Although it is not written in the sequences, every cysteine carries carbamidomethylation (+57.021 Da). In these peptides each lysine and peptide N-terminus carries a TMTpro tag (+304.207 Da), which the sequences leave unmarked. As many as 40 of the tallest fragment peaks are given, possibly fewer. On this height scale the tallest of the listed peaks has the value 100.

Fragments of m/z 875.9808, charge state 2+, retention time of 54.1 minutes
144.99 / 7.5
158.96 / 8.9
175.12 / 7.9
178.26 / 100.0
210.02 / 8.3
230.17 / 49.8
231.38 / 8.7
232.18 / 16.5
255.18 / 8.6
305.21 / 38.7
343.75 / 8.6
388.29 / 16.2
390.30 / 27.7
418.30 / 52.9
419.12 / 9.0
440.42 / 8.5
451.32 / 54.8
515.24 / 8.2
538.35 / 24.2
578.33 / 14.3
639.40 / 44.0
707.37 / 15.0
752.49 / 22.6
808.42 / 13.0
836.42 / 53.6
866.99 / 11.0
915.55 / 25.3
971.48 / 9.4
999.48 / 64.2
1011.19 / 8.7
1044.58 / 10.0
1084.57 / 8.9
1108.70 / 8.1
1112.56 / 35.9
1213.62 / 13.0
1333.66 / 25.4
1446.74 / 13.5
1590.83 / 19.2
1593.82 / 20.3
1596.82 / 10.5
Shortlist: {"ICEEYITSK": 0.99}
Modifications: only the fixed ones
Explained intensity: 62%
Cleavages seen: 8 of 8
From protein: Protein unc-45 homolog B (Unc45b, Q8CGY6)
Fragment ions:
144.99 / 7.5 "unassigned"
158.96 / 8.9 "unassigned"
175.12 / 7.9 "unassigned"
178.26 / 100.0 "unassigned"
210.02 / 8.3 "unassigned"
230.17 / 49.8 "unassigned"
231.38 / 8.7 "unassigned"
232.18 / 16.5 "unassigned"
255.18 / 8.6 "unassigned"
305.21 / 38.7 "whole tag"
343.75 / 8.6 "unassigned"
388.29 / 16.2 "unassigned"
390.30 / 27.7 "a1"
418.30 / 52.9 "b1"
419.12 / 9.0 "internal CEE"
440.42 / 8.5 "unassigned"
451.32 / 54.8 "y1"
515.24 / 8.2 "unassigned"
538.35 / 24.2 "y2"
578.33 / 14.3 "b2"
639.40 / 44.0 "y3"
707.37 / 15.0 "b3"
752.49 / 22.6 "y4"
808.42 / 13.0 "a4"
836.42 / 53.6 "b4"
866.99 / 11.0 "precursor-H2O(2+)"
915.55 / 25.3 "y5"
971.48 / 9.4 "unassigned"
999.48 / 64.2 "b5"
1011.19 / 8.7 "unassigned"
1044.58 / 10.0 "y6"
1084.57 / 8.9 "a6"
1108.70 / 8.1 "unassigned"
1112.56 / 35.9 "b6"
1213.62 / 13.0 "b7"
1333.66 / 25.4 "y8"
1446.74 / 13.5 "unassigned"
1590.83 / 19.2 "unassigned"
1593.82 / 20.3 "unassigned"
1596.82 / 10.5 "unassigned"

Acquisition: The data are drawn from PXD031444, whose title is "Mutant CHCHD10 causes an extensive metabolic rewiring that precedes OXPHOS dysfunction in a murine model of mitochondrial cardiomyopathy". Organism: Mus musculus. Experimental condition: material: heart. Digestion of the proteins employed trypsin. Fragment spectra were generated by HCD and measured on Orbitrap Fusion Lumos.